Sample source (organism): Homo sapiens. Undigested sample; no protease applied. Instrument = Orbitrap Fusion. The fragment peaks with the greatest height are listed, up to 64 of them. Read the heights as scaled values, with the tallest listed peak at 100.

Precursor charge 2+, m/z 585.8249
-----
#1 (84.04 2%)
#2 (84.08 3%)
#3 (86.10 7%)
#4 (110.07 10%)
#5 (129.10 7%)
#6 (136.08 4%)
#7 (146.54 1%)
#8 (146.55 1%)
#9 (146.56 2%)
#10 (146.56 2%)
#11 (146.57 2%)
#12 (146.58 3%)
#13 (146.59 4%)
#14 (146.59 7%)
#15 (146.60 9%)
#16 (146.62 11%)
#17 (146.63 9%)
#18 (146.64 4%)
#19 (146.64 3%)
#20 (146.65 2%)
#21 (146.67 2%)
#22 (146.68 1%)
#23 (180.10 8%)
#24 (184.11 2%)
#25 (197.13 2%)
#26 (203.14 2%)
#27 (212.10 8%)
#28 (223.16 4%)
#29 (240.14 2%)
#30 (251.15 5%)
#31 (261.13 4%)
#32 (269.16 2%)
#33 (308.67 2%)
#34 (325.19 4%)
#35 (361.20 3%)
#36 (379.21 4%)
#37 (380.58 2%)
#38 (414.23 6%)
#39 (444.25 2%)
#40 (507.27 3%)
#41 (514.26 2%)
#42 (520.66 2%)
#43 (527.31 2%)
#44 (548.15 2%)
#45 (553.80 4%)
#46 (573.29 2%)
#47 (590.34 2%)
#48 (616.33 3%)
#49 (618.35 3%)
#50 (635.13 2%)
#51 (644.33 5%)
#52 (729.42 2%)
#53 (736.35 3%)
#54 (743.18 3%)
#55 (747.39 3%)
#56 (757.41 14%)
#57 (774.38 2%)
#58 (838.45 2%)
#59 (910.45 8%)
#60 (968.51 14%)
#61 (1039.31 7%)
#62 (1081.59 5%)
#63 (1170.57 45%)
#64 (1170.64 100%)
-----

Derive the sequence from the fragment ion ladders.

The neutral mass of the precursor (m/z 585.8249, 2+) is 1169.635 Da.

From a start of one proton (1.007), the b ions read from the N-terminal end:
b2 251.15: +250.14 = possibly H + L/I
b3 379.21: +128.06 = Q
b4 507.27: +128.06 = Q
b5 644.33: +137.06 = H
b6 757.41: +113.08 = L/I
b8 968.51: +211.10 = possibly N + P
b9 1081.59: +113.08 = L/I
From the final b ion to the whole peptide (MH+ minus water): 71.04 = A

Result: [250.14 Da]QQHL[211.10 Da]LA, incomplete where a mass is shown. Any L could be I.

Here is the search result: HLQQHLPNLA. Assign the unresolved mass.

HL accounts for the 250.14 gap (calc. 250.143).
PN accounts for the 211.10 gap (calc. 211.096).
The whole peptide comes to 1169.631 Da, against 1169.635 measured.

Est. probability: 99%
Peak identities: 203.14: y2 | 414.23: y4 | 251.15: b2 | 379.21: b3 | 507.27: b4 | 644.33: b5 | 757.41: b6 | 968.51: b8 | 1081.59: b9 | 361.20: b3-H2O | 223.16: a2 | 616.33: a5 | 729.42: a6 | 1170.64: prec | 325.19: int(LPN) | 84.04: imm Q-NH3 | 86.10: imm L/I | 110.07: imm H